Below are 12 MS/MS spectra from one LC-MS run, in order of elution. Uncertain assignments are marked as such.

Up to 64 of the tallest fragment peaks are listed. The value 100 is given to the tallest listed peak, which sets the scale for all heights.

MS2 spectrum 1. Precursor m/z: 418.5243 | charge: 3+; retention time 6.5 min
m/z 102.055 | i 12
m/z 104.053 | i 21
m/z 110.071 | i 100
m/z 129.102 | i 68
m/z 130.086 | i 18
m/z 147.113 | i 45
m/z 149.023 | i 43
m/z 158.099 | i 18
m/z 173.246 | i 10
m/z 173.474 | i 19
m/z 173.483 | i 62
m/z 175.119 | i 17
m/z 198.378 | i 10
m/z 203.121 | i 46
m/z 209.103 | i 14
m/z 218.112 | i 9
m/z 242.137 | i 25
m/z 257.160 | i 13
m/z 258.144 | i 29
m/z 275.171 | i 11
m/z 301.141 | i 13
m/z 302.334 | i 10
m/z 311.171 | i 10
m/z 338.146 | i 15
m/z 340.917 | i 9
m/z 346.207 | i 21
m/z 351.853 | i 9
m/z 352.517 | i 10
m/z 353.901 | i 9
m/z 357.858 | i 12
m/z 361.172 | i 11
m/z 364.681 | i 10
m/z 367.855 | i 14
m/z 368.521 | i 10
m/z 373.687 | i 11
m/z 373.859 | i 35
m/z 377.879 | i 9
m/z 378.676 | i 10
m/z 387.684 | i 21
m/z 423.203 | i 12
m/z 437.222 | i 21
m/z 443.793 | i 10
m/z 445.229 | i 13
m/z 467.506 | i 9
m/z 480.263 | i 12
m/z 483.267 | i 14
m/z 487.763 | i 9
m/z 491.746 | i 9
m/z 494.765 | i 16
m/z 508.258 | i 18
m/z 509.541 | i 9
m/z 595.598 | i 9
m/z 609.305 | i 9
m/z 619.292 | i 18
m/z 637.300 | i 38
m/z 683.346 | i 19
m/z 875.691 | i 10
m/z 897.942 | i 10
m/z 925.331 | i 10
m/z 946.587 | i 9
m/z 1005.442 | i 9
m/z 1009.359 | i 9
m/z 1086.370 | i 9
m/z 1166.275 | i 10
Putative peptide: no confident match

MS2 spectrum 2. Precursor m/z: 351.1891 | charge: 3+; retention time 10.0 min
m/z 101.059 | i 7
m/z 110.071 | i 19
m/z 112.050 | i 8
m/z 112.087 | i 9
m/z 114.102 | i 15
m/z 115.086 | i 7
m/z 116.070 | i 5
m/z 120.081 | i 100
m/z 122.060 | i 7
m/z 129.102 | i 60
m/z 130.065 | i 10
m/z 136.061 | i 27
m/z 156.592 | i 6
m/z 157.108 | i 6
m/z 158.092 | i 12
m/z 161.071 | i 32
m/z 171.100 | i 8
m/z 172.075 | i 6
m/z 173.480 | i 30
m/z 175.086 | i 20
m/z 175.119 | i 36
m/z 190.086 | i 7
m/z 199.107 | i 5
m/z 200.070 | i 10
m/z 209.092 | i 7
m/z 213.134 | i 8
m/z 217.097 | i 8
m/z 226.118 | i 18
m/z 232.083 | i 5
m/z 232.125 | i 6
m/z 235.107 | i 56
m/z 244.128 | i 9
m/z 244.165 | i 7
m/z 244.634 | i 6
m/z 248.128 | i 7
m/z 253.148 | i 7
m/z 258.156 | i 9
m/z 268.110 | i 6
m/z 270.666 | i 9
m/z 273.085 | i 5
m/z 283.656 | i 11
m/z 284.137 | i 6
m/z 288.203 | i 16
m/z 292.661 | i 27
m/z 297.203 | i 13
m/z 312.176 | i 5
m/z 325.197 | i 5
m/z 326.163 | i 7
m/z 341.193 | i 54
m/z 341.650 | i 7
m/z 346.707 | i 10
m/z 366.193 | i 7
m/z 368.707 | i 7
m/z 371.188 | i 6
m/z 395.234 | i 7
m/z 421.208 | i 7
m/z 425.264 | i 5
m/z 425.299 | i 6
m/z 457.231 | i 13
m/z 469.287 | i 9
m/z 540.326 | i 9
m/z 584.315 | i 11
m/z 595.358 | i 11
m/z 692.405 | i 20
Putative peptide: unidentified

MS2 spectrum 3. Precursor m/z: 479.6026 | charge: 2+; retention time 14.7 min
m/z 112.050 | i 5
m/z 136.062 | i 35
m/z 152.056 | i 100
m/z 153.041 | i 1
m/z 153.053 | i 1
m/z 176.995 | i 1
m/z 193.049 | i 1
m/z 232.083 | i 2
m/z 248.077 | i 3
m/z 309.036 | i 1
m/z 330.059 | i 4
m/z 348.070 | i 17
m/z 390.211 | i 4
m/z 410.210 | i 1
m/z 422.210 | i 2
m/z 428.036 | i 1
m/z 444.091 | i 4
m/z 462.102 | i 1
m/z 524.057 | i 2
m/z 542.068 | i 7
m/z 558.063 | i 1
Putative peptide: no reliable match

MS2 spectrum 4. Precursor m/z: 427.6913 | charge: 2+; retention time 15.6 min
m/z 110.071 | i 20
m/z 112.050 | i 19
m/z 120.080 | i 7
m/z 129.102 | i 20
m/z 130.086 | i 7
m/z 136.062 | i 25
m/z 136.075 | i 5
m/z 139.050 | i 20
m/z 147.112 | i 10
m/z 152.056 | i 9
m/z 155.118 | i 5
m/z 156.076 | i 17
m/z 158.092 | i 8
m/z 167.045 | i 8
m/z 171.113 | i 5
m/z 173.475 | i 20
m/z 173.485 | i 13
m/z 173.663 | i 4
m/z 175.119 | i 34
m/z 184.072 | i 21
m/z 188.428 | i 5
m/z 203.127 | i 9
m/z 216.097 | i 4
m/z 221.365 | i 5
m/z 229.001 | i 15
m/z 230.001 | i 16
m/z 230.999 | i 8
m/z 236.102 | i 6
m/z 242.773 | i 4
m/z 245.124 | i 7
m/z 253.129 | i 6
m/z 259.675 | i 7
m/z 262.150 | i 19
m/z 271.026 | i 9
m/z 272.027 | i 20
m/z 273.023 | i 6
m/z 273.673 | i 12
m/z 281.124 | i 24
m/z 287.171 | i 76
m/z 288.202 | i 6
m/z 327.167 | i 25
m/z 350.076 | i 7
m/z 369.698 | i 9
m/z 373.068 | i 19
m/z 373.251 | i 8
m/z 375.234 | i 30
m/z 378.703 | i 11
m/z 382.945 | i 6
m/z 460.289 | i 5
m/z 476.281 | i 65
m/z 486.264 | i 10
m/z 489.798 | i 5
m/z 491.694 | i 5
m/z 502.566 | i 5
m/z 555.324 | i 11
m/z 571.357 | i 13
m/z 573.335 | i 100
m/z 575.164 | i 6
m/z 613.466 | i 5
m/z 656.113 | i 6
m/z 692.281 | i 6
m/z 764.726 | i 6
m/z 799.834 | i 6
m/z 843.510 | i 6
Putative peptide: S[+79.9663]NPTLSR (very likely)
Intensity explained: 44%; Cleavages seen: 5 of 6
Fragment matches:
158.092,y(1)-NH3
175.119,y(1)
184.072,b(2)-H3PO4
245.124,y(2)-NH3
262.150,y(2)
281.124,b(3)-H3PO4
287.171,y(5)++
375.234,y(3)
378.703,precursor-H3PO4++
476.281,y(4)
555.324,y(5)-H2O
573.335,y(5)

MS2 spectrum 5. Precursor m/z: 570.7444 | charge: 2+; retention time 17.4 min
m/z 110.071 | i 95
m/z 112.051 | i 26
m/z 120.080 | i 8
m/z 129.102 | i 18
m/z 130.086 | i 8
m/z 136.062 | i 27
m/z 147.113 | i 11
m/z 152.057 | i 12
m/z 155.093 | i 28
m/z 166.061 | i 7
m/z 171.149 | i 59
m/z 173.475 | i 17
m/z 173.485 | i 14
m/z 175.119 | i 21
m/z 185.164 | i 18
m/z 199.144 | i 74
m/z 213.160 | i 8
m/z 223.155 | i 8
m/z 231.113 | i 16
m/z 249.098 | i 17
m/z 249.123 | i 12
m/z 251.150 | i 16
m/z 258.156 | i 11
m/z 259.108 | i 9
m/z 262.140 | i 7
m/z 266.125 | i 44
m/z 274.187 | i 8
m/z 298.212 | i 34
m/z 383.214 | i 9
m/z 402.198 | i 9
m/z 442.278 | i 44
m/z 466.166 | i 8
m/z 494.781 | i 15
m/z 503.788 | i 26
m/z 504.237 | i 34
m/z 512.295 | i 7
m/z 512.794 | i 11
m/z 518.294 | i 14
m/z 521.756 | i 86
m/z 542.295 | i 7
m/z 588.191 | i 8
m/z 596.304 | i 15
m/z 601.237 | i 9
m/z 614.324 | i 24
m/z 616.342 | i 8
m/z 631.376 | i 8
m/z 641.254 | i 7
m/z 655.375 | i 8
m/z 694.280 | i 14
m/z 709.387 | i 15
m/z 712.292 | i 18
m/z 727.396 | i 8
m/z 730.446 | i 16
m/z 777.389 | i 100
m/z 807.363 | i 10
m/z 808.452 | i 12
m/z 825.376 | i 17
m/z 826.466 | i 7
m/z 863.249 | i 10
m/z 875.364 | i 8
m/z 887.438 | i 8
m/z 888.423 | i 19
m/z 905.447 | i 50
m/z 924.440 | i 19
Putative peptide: HQYGDAIT[+79.9663]R (very likely)
Intensity explained: 39%; Cleavages seen: 3 of 8
Fragment matches:
110.071,immonium H
175.119,y(1)
249.098,b(2)-NH3
258.156,y(2)-H3PO4
266.125,b(2)
442.278,y(4)-H3PO4
521.756,precursor-H3PO4++
601.237,b(5)
614.324,y(6)-H3PO4
777.389,y(7)-H3PO4
875.364,y(7)
905.447,y(8)-H3PO4

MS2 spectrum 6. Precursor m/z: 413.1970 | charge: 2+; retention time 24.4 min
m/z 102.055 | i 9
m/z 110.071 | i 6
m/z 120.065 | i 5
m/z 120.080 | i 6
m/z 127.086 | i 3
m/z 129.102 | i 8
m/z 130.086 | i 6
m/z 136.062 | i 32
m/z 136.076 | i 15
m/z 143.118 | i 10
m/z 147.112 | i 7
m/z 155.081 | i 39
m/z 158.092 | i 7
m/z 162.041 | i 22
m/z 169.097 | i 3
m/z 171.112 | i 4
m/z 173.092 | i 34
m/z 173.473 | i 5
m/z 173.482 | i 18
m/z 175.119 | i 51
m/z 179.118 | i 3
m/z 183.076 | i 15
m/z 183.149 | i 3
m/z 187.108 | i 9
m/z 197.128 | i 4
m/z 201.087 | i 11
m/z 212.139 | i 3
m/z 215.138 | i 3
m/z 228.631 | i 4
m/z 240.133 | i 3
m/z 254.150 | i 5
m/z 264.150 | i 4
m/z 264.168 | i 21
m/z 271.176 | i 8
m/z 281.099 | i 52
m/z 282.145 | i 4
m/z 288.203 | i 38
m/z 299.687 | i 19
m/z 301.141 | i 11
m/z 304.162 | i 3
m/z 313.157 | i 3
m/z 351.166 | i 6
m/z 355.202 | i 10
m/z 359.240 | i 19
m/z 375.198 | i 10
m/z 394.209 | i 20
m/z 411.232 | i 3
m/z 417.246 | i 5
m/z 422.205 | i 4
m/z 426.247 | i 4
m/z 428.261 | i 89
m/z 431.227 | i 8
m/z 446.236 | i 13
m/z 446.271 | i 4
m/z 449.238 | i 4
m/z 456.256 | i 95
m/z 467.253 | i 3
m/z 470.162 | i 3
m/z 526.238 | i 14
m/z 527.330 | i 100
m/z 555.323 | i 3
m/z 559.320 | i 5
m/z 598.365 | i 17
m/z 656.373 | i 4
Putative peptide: EAVS[+79.9663]ALR (near certain)
Intensity explained: 49%; Cleavages seen: 5 of 6
Fragment matches:
102.055,a(1)
143.118,internal-AV-CO
158.092,y(1)-NH3
171.112,internal-AV
173.092,a(2)
175.119,y(1)
183.076,b(2)-H2O
201.087,b(2)
264.168,y(5)-H3PO4++
271.176,y(2)-NH3
282.145,b(3)-H2O
288.203,y(2)
299.687,y(6)-H3PO4++
313.157,y(5)++
359.240,y(3)
428.261,y(4)-H3PO4
526.238,y(4)
527.330,y(5)-H3PO4
598.365,y(6)-H3PO4

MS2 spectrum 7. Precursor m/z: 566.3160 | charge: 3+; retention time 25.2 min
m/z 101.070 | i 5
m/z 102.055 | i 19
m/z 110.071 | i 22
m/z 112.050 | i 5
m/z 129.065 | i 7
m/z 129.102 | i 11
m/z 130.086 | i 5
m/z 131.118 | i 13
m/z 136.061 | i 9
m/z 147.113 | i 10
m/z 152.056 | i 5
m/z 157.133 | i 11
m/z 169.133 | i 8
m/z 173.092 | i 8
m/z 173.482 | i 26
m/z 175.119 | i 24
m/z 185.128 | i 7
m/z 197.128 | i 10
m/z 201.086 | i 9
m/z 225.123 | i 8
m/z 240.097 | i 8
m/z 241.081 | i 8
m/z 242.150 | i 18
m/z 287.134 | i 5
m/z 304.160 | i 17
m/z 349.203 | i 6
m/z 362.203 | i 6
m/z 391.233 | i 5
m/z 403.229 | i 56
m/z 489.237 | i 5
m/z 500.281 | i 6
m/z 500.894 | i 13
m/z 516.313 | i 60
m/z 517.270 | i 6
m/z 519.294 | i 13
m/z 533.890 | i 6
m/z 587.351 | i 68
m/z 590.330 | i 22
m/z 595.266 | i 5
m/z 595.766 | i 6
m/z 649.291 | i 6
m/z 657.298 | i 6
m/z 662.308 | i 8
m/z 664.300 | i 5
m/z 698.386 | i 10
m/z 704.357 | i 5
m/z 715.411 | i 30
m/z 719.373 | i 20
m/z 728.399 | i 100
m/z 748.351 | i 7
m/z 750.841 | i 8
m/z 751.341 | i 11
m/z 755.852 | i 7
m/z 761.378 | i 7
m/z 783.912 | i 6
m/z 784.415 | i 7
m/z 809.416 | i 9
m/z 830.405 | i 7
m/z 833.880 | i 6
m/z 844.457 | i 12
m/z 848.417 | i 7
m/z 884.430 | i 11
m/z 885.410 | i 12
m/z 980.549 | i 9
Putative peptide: IQPQTRLVVADNSGAK (very likely)
Intensity explained: 23%; Cleavages seen: 5 of 15
Fragment matches:
101.070,immonium Q
129.102,y(1)-H2O
130.086,y(1)-NH3
147.113,y(1)
173.092,y(4)-NH3++
225.123,b(2)-NH3
242.150,b(2)
287.134,y(6)-H2O++
362.203,y(4)
662.308,y(7)
728.399,y(14)++
761.378,y(8)
783.912,y(15)-NH3++
784.415,y(15)-NH3++ isotope

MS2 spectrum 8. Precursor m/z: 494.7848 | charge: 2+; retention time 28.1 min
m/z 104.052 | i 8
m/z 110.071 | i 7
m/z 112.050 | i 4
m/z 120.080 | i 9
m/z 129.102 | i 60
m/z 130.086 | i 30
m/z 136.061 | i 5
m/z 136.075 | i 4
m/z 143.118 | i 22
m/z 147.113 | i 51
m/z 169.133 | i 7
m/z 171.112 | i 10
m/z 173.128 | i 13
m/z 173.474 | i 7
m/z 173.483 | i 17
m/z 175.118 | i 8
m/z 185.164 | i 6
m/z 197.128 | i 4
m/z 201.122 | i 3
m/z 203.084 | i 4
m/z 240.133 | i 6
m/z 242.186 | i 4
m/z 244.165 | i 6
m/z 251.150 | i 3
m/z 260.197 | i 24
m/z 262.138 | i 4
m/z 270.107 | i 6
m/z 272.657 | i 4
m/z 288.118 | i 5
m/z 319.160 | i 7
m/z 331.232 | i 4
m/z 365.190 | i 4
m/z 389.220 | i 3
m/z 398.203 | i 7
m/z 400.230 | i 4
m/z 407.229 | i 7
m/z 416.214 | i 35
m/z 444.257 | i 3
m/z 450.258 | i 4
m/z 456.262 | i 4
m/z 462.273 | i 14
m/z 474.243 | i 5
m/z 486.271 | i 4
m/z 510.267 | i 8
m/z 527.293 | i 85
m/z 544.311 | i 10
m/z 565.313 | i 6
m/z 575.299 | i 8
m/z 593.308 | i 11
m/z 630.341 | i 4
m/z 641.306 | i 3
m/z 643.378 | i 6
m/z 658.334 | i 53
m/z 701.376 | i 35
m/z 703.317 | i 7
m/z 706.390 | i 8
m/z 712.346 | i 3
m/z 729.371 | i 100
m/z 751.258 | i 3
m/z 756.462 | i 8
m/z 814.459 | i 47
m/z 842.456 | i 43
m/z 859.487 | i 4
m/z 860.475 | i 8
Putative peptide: RAALDMALK (likely)
Fragment matches:
104.052,immonium M
129.102,y(1)-H2O
130.086,y(1)-NH3
147.113,y(1)
203.084,internal-MA
242.186,y(2)-H2O
260.197,y(2)
331.232,y(3)
365.190,b(7)++
462.273,y(4)
486.271,precursor-NH3++
510.267,b(5)-NH3
527.293,b(5)
630.341,a(6)
641.306,b(6)-NH3
658.334,b(6)
701.376,a(7)
712.346,b(7)-NH3
729.371,b(7)
814.459,a(8)
842.456,b(8)

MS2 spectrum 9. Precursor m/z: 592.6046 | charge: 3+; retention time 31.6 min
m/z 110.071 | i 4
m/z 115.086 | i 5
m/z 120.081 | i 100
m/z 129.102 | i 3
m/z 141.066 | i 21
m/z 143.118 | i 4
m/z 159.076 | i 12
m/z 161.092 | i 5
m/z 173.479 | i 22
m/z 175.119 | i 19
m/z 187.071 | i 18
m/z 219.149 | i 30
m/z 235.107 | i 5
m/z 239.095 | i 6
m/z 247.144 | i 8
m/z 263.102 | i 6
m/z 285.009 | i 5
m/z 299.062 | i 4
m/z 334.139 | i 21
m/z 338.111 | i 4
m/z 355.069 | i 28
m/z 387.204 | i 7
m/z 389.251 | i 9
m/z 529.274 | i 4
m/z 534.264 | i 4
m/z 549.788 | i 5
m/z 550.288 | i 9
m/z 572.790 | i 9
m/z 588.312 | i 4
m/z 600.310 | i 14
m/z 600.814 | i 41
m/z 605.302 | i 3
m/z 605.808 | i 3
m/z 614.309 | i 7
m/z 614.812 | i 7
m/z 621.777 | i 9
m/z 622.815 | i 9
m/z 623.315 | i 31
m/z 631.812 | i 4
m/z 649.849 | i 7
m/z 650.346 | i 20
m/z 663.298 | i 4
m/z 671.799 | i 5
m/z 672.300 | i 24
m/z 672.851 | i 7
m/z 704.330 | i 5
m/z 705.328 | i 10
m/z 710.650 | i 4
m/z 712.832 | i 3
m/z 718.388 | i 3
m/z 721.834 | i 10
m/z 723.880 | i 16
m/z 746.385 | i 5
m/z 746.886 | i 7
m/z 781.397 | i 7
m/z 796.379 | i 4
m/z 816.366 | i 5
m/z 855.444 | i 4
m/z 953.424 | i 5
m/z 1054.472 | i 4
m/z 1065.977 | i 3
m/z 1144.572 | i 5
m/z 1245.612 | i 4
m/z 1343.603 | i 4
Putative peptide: not identified

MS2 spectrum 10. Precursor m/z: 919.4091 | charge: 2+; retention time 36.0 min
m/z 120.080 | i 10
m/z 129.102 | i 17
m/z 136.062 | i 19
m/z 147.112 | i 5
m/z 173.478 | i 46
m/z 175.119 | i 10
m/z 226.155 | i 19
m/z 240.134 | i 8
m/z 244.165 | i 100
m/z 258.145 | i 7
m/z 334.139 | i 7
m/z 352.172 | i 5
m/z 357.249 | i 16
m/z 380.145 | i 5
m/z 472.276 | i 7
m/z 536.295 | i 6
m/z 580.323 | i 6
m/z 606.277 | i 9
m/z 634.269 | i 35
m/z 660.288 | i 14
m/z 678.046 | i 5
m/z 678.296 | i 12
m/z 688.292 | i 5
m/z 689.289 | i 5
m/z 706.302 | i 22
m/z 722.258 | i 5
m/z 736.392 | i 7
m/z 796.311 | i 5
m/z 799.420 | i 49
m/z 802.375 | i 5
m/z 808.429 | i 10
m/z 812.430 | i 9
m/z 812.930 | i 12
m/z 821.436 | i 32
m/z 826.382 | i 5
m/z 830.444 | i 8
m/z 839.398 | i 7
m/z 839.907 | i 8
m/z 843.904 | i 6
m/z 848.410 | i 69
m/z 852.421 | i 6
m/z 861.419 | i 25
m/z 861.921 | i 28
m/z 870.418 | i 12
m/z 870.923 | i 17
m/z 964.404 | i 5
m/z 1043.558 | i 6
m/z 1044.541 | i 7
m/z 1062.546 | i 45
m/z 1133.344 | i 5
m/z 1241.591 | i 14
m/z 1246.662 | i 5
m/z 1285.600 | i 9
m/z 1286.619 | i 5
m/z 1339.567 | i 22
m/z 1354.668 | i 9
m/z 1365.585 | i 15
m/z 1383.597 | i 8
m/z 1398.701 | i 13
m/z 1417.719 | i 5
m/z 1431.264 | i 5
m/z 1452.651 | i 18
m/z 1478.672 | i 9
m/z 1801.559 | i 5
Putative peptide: T[+79.9663]SRS[+79.9663]AIPTQTYDIPK (toss-up); or T[+79.9663]S[+79.9663]RSAIPTQTYDIPK (long shot); or TS[+79.9663]RS[+79.9663]AIPTQTYDIPK (long shot)
Fragment matches, assuming the first:
129.102,y(1)-H2O
147.112,y(1)
226.155,y(2)-H2O
244.165,y(2)
357.249,y(3)
380.145,internal-TYD
472.276,y(4)
678.296,b(6)-H3PO4
706.302,internal-PTQTYD
736.392,y(6)
870.418,precursor-H3PO4++
870.923,precursor-H3PO4++ isotope
1044.541,y(9)-H2O
1062.546,y(9)
1246.662,y(11)
1383.597,b(12)-H3PO4

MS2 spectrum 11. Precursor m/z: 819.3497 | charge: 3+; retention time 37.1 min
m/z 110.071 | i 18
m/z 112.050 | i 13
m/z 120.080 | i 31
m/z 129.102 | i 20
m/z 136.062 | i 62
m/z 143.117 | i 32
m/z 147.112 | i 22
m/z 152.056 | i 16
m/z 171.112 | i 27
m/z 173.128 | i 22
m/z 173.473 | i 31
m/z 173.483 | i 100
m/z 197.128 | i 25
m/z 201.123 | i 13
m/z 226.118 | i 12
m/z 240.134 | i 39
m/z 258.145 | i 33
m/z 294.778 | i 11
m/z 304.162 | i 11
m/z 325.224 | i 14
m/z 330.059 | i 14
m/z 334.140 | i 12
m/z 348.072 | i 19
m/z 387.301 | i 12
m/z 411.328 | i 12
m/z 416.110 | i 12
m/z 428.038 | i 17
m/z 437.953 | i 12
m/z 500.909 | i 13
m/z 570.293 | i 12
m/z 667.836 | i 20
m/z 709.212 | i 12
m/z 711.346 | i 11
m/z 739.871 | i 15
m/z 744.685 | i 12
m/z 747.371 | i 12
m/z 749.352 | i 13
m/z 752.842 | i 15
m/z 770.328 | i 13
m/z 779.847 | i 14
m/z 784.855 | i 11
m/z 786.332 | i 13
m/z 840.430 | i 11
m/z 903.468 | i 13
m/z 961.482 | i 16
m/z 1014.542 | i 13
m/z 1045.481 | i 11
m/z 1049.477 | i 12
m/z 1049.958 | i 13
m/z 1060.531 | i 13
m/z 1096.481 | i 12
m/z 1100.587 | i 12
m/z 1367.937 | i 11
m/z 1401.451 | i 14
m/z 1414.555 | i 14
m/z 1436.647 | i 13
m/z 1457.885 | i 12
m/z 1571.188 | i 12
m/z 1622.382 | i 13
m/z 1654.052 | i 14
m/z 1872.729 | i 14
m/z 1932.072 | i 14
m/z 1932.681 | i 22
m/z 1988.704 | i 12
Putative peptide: not identified

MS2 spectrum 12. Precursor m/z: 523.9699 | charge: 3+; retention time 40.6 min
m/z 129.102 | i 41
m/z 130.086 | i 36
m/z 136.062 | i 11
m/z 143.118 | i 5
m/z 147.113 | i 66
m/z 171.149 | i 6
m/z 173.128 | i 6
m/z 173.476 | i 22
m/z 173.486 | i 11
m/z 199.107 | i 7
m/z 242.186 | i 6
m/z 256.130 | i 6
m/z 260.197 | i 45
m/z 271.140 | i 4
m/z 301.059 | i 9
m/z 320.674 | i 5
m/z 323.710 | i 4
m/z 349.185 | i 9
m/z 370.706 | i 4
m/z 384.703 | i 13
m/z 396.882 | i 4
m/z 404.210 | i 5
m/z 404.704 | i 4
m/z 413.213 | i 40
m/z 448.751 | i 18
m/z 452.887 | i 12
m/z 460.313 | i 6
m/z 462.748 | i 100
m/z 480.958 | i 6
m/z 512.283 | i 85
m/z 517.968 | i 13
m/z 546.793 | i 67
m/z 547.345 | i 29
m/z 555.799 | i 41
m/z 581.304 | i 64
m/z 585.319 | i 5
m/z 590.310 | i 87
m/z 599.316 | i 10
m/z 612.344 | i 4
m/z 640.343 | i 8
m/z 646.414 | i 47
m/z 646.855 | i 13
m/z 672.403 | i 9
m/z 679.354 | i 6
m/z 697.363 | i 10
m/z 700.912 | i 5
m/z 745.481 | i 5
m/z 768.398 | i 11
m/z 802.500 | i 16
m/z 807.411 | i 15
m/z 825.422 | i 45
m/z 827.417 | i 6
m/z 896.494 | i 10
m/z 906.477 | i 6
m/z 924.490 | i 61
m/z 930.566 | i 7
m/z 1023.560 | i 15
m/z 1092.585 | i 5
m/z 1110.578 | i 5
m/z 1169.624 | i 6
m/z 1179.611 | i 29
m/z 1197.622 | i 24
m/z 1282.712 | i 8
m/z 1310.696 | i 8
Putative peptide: QAITNPDRTIISIK (toss-up)
Fragment matches:
129.102,y(1)-H2O
130.086,y(1)-NH3
147.113,y(1)
242.186,y(2)-H2O
260.197,y(2)
460.313,y(4)
517.968,precursor-H2O+++
546.793,b(10)-H2O++
555.799,b(10)++
612.344,b(11)++
646.855,b(12)-H2O++
1092.585,b(10)-H2O
1110.578,b(10)
1282.712,a(12)
1310.696,b(12)

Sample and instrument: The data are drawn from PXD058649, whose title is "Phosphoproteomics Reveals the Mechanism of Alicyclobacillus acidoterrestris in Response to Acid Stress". The sample derives from Alicyclobacillus acidoterrestris. Cells ground in liquid nitrogen, lysed in urea buffer, TCA precipitated, trypsin digested, reduced and alkylated; phosphopeptides enriched; LC-MS/MS on Q Exactive HF. Experimental condition: material: cells; medium: AAM medium. enzyme=trypsin. Instrument: Q Exactive HF; fragmentation: HCD.